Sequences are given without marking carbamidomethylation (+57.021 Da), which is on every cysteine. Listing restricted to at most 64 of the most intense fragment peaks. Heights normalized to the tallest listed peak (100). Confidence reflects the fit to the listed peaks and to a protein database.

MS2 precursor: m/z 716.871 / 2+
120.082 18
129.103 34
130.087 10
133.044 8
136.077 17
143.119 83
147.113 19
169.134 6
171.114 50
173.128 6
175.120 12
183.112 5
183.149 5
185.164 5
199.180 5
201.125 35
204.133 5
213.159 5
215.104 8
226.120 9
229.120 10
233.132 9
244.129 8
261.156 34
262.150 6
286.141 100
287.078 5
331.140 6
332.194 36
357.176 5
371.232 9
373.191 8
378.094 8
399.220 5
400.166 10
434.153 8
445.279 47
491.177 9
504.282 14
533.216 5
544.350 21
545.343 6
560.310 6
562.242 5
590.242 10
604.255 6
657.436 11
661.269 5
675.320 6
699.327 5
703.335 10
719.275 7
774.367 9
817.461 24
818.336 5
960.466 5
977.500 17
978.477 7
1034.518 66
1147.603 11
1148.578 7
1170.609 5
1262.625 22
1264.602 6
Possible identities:
  AVDLGCCIVLANK (99%)
Calculated monoisotopic mass: 1431.7214 Da
Bonds covered: 11 of 12
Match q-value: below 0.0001
Observed mass: 1431.727 Da
Residues the ladder does not order: A1-V2
Assignments: y1 147.113 | y2 261.156 | y3 332.194 | y4 445.279 | y5 544.350 | y6 657.436 | y7 817.461 | y8 977.500 | y9 1034.518 | y10 1147.603 | y11 1262.625 | b2 171.114 | b3 286.141 | b4 399.220 | y1-18 129.103 | y1-17 130.087 | y2-17 244.129 | y8-17 960.466 | a2 143.119 | a4 371.232 | internal IV-28 185.164 | internal DL-28 201.125 | internal IV 213.159 | internal VD 215.104 | internal DL 229.120 | internal CIV 373.191 | internal GCC 378.094 | internal CCI 434.153 | internal LGCC 491.177 | imm. C(cam) 133.044

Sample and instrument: This one is from Arabidopsis thaliana. Sample details: strain: Col-0; genotype: wild type; material: seedlings (cotyledons); treatment: none (no lincomycin); time: 6 days after sowing; extract: soluble protein fraction. Digested with trypsin. Acquisition instrument: Q Exactive.